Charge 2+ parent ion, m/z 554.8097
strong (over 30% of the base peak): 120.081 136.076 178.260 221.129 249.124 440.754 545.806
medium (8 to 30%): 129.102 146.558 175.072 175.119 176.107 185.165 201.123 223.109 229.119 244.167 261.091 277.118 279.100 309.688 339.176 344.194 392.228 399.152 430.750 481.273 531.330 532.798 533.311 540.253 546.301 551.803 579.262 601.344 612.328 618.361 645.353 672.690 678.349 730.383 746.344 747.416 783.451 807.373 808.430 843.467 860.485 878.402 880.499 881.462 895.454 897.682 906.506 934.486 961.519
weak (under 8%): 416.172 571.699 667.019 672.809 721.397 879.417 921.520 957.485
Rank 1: FTIESTRVR
Est. probability: 0.99
Competing matches: n/a
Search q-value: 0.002
Protein match: Cytoplasmic dynein 1 heavy chain 1 (DYNC1H1, Q14204)
Precursor neutral mass: 1107.605 Da
Stretches of unproven order: T6-V8
Annotated peaks: 120.081 imm F, 175.119 y1, 221.129 a2, 249.124 b2, 309.688 y5(2+), 344.194 b3-H2O, 430.750 y7(2+), 481.273 y8(2+), 531.330 y4, 545.806 p-H2O(2+), 546.301 p-NH3(2+), 601.344 y5-NH3, 618.361 y5, 730.383 y6-NH3, 747.416 y6, 843.467 y7-NH3, 860.485 y7, 906.506 a8, 934.486 b8

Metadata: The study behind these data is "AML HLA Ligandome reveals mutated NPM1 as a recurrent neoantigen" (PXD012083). The sample comes from Homo sapiens. Sample conditions: clinical group: acute myeloid leukemia; extract: HLA-bound peptides (immunoprecipitation). Was there a digestion step? No, the peptides were measured without protease treatment. Fragmentation | HCD.